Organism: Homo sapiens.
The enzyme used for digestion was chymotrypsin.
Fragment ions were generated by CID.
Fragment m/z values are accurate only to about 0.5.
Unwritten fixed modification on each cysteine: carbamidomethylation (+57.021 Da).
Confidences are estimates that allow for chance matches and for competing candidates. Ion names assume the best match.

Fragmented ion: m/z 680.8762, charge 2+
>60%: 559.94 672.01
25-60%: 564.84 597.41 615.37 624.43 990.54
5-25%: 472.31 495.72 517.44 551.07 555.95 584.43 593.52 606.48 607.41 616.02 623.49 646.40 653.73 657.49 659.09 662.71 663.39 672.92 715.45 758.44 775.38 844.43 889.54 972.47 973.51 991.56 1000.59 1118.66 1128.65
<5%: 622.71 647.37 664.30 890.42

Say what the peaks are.
- 472.31: b4
- 495.72: y8^2+
- 517.44: y4
- 559.94: y9^2+
- 564.84: b9^2+
- 615.37: b10^2+ or y10-H2O^2+
- 624.43: y10^2+
- 646.40: y5
- 647.37: y5 13C
- 672.01: parent-H2O^2+
- 715.45: b6
- 758.44: y6-NH3
- 775.38: y6
- 844.43: b7
- 889.54: y7
- 890.42: y7 13C
- 972.47: y8-H2O or a8
- 990.54: y8
- 991.56: y8 13C
- 1000.59: b8
- 1118.66: y9
- 1128.65: b9

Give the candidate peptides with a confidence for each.
IEKTNEERKTL, probability 99%

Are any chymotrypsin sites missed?
No, none.